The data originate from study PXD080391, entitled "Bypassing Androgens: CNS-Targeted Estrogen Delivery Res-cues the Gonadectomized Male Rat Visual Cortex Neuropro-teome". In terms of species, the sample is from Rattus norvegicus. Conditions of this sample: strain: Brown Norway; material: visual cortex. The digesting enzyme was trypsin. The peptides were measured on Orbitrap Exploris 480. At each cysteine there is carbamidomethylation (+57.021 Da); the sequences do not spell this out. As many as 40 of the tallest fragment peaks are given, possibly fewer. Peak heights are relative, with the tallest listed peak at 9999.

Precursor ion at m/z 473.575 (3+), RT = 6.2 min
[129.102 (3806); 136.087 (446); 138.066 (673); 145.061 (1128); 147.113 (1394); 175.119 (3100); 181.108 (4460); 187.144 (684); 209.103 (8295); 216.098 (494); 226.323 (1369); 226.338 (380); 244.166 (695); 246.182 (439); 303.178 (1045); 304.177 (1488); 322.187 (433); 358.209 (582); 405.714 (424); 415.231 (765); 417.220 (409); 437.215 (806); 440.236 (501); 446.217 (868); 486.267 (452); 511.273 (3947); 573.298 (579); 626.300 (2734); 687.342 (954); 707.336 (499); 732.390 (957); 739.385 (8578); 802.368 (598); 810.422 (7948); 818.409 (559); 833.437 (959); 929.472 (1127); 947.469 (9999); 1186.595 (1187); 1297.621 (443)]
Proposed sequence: SQSVTRGDREQR (confidence 0.90)
Formula: C54H95N23O22; Calculated mass: 1417.7022 Da; Backbone bonds with an ion: 3 of 11; Protein match: CDC42 effector protein (Rho GTPase binding) 4 (Predicted), isoform CRA_a (Cdc42ep4, A0A8I5Y758); Species: Rattus norvegicus; Neutral mass: 1417.703 Da
Matched peaks: y1 = 175.119, y2 = 303.178, b2 = 216.098, y10-NH3 = 1186.595
Further peaks fit a co-eluting peptide: SGDGGSAGPGGK [z=2] - b2 = 145.061, y1 = 147.113, y4 = 358.209, y5 = 415.231, y6 = 486.267, y7 = 573.298, y9 = 687.342, y10 = 802.368